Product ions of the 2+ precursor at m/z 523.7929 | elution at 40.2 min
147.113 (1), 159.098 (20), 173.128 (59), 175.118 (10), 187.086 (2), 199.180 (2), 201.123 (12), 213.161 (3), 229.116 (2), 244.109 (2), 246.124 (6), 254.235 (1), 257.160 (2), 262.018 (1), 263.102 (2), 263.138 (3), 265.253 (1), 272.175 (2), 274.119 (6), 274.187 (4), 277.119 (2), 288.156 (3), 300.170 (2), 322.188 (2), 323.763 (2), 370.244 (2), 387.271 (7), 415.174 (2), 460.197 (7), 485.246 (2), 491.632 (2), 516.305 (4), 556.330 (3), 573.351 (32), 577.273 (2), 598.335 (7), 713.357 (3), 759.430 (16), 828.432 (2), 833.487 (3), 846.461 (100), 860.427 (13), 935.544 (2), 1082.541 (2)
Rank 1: SISWWLVR (99%)
Chemical formula: C51H75N13O11 | Mass error: +0.3 ppm | Explained intensity: 76% | Cleavages seen: 6 of 7 | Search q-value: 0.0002 | Order not shown by the fragments: S1-I2
Labelled peaks: a2 at 173.128, y1 at 175.118, b2 at 201.123, LV internal at 213.161, SW-CO internal at 246.124, y2-NH3 at 257.160, WL-CO internal at 272.175, SW internal at 274.119, y2 at 274.187, b3 at 288.156, WL internal at 300.170, y3-NH3 at 370.244, y3 at 387.271, SWW internal at 460.197, y4-NH3 at 556.330, y4 at 573.351, y5 at 759.430, y6 at 846.461

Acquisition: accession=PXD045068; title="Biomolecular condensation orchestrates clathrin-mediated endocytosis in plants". Organism: Arabidopsis thaliana. Sample conditions: strain: PSB-D; material: cell suspension culture. Digestion was done with trypsin. These spectra were measured on Q Exactive.